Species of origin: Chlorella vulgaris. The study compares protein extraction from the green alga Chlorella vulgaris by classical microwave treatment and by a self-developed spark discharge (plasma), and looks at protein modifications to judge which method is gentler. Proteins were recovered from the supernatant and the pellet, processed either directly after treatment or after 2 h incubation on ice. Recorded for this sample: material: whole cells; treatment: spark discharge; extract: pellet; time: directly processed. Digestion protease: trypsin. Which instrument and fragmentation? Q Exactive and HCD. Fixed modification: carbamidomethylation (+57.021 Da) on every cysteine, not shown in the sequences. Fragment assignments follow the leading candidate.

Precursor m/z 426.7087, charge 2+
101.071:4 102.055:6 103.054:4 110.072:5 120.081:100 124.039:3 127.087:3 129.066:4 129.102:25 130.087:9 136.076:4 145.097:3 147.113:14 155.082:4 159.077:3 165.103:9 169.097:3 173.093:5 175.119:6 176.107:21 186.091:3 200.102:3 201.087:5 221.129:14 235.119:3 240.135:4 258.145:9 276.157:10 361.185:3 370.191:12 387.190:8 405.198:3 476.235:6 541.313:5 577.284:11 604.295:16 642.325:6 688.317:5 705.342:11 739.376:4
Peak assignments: 147.113 y(1), 276.157 y(2), 405.198 y(3), 476.235 y(4), 604.295 y(6), 705.342 y(7), 129.102 y(1)-H2O, 130.087 y(1)-NH3, 258.145 y(2)-H2O, 387.190 y(3)-H2O, 688.317 y(7)-NH3, 221.129 a(2), 101.071 int. GA-CO, 129.066 int. GA, 159.077 int. TG, 173.093 int. AE-CO, 200.102 int. GAA, 201.087 int. AE, 102.055 imm(E), 120.081 imm(F)
Putative IDs:
1) FTGAAEEK (0.75)
2) FQTAEEK (0.25)
Neutral mass: 851.403 Da